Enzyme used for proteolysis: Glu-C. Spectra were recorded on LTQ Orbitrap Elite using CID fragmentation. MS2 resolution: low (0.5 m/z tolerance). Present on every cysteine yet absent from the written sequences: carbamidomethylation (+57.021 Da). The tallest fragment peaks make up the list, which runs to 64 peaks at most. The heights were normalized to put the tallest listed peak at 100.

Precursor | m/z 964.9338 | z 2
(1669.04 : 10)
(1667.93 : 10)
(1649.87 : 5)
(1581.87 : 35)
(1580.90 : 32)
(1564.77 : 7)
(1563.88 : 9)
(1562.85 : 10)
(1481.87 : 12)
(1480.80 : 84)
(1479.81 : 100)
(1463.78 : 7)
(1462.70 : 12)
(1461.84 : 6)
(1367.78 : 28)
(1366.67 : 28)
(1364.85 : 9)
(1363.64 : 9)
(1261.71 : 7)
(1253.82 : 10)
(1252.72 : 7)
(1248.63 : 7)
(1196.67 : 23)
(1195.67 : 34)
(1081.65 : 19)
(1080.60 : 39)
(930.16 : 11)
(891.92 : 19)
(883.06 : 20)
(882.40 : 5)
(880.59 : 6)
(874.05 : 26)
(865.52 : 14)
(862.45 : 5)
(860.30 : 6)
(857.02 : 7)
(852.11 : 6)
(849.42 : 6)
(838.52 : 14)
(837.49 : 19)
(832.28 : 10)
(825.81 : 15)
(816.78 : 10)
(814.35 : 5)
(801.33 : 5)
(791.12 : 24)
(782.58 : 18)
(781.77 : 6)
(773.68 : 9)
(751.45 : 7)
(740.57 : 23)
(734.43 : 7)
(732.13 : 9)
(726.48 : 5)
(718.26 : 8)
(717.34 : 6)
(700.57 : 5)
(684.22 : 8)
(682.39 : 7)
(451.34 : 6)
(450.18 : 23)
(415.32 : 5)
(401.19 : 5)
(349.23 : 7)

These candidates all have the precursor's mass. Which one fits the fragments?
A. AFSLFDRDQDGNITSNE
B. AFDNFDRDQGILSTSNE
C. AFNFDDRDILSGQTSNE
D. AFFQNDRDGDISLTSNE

AFSLFDRDQDGNITSNE, option A. Matched b and y ions stand at 18 for A, 8 for B, 7 for C and 12 for D.

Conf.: very high, 99%
Peak assignments: 349.23 y3, 401.19 b4-H2O, 450.18 y4, 451.34 y4 M+1, 682.39 y12 2+, 684.22 b12 2+, 717.34 y7-NH3, 734.43 y7, 740.57 b13 2+, 791.12 b14 2+, 832.28 y8-NH3, 837.49 b7, 849.42 y8, 1080.60 b9, 1081.65 b9 M+1, 1195.67 b10, 1196.67 b10 M+1, 1248.63 y11, 1252.72 b11, 1363.64 y12, 1366.67 b12, 1367.78 b12 M+1, 1461.84 b13-H2O, 1462.70 b13-NH3, 1463.78 b13-NH3 M+1, 1479.81 b13, 1480.80 b13 M+1, 1562.85 b14-H2O, 1563.88 b14-H2O M+1, 1580.90 b14, 1581.87 b14 M+1, 1649.87 b15-H2O, 1667.93 b15, 1669.04 b15 M+1